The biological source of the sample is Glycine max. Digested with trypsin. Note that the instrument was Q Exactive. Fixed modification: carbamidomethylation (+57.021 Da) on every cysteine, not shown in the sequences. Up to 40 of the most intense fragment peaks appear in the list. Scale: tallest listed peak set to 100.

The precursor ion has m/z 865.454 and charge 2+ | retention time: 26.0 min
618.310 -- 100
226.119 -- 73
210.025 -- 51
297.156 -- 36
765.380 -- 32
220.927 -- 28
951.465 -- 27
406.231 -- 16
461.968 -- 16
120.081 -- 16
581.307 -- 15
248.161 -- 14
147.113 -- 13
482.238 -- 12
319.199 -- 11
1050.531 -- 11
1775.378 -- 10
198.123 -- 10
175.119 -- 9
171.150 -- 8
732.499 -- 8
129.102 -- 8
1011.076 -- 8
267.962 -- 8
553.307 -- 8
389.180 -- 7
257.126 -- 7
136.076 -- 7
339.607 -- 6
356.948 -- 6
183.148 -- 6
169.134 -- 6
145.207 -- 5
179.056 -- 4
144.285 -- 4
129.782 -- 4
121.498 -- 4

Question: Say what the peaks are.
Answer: y6 (618.310); int. PQ (226.119); int. PQA (297.156); y7 (765.380); y8 (951.465); y4 (406.231); Imm-F (120.081); int. PQAGQV (581.307); y2 (248.161); y1 (147.113); int. PQAGQ (482.238); y3 (319.199); y9 (1050.531); int. PQ-CO (198.123); a2 (171.150); y1-H2O (129.102); int. QAG (257.126)

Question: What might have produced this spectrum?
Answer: VVPQAGQVWFPDSATK
Estimated confidence: 0.99

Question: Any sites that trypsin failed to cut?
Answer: The peptide contains none.